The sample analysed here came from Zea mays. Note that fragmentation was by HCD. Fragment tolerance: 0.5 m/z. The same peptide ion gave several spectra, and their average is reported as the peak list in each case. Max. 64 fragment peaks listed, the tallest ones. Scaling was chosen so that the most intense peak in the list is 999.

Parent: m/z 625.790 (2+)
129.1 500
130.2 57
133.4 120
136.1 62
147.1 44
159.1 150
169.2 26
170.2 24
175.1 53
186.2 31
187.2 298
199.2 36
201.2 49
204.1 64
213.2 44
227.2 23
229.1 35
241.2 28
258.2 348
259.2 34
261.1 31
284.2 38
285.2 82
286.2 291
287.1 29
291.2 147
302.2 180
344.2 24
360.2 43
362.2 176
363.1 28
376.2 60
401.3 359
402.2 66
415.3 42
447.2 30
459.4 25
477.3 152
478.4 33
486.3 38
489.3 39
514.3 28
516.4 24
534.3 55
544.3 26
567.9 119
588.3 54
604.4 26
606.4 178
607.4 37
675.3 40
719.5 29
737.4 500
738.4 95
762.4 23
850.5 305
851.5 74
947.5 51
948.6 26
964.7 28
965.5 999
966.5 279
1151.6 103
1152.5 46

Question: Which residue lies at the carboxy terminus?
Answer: K (lysine).

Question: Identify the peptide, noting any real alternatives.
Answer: VWDIMEDASGK (confidence 0.99)

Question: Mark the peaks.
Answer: 147.1 = y1, 204.1 = y2, 291.2 = y3, 362.2 = y4, 477.3 = y5, 606.4 = y6, 737.4 = y7, 850.5 = y8, 965.5 = y9, 1151.6 = y10, 286.2 = b2, 401.3 = b3, 514.3 = b4, 129.1 = y1-H2O, 186.2 = y2-H2O, 187.2 = y2-NH3, 344.2 = y4-H2O, 588.3 = y6-H2O, 719.5 = y7-H2O, 947.5 = y9-H2O, 258.2 = a2, 486.3 = a4, 159.1 = immonium W, 363.1 = y4 13C, 402.2 = b3 13C, 478.4 = y5 13C, 607.4 = y6 13C, 738.4 = y7 13C, 851.5 = y8 13C, 948.6 = y9-H2O 13C, 966.5 = y9 13C, 1152.5 = y10 13C